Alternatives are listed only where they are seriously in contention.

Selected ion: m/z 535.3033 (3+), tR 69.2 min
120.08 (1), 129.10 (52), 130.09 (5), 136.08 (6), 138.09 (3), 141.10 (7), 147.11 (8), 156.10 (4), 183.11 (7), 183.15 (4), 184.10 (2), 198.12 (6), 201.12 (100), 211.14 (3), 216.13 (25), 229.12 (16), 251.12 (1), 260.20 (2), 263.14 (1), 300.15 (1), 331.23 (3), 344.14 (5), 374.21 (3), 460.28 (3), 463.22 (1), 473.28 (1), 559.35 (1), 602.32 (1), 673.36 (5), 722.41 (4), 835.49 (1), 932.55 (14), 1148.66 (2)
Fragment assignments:
147.11  y(1)
260.20  y(2)
331.23  y(3)
460.28  y(4)
559.35  y(5)
722.41  y(6)
835.49  y(7)
932.55  y(8)
229.12  b(2)
344.14  b(3)
129.10  y(1)-H2O
130.09  y(1)-NH3
201.12  a(2)
183.15  internal PI-CO
198.12  internal SK-H2O
211.14  internal PI
216.13  internal SK
263.14  internal YV
300.15  internal VEA
374.21  internal PIY
463.22  internal YVEA
473.28  internal PIYV
602.32  internal PIYVE
136.08  Imm-Y
Best hit: DLDISKPIYVEAIK (secure)
Matched intensity: 89%
Stretches of unproven order: D1-L2, I4-K6

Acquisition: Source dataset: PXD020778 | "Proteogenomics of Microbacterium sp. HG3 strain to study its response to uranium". The biological source of the sample is Microbacterium sp. The protease here was trypsin. Acquisition was done on Q Exactive HF.